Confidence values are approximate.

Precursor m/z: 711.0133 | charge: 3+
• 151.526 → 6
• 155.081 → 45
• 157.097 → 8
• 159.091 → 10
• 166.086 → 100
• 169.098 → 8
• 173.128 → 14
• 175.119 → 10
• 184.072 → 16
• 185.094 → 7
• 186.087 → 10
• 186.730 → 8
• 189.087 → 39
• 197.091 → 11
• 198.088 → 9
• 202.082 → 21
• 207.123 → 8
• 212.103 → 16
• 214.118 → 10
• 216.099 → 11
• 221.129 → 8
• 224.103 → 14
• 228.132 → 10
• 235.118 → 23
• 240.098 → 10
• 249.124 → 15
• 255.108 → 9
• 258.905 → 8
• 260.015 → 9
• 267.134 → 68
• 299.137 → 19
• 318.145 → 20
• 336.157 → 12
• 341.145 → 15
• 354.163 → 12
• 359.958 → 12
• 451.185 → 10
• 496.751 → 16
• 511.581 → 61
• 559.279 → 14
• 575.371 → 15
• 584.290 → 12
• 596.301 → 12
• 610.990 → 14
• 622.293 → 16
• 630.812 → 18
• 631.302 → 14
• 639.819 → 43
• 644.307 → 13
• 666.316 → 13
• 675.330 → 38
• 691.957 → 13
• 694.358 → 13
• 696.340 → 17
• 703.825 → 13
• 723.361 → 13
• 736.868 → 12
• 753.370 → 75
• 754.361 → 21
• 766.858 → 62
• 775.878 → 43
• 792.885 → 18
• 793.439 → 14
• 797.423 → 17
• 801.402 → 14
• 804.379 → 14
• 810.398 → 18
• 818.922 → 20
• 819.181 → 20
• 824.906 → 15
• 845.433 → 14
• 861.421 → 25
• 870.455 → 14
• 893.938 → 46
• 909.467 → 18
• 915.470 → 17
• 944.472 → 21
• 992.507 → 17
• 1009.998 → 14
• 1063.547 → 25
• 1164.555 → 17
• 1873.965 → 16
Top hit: GPGSGFLHPAAATNANSLNSTF
Estimated probability: 99%
Alternative assignments: n/a
Mass error: +2.4 ppm; Cleavages seen: 12 of 21; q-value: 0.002; Source protein: CCR4-NOT transcription complex subunit 4 (CNOT4, O95628); Species: Homo sapiens; Measured neutral mass: 2130.018 Da
Explained peaks: 166.09 (y1); 267.13 (y2); 354.16 (y3); 155.08 (b2); 212.10 (b3); 299.14 (b4); 753.37 (b8); 992.51 (b11); 496.75 (b11²⁺); 1063.55 (b12); 639.82 (b14²⁺); 675.33 (b15²⁺); 775.88 (b17²⁺); 249.12 (y2-H2O); 336.16 (y3-H2O); 451.19 (y4-NH3); 630.81 (b14-H2O²⁺); 631.30 (b14-NH3²⁺); 666.32 (b15-H2O²⁺); 723.36 (b16-H2O²⁺); 766.86 (b17-H2O²⁺); 169.10 (int(PA)); 184.07 (int(NS-H2O)); 186.09 (int(NA)); 189.09 (int(ST)); 198.09 (int(TN-H2O)); 202.08 (int(NS)); 207.12 (int(HP-CO)); 214.12 (int(AAA)); 216.10 (int(TN)); 228.13 (int(LN)); 235.12 (int(HP))

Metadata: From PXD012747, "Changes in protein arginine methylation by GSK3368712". Material from Homo sapiens was analysed. The proteins were cleaved with trypsin. Fragmentation type: HCD.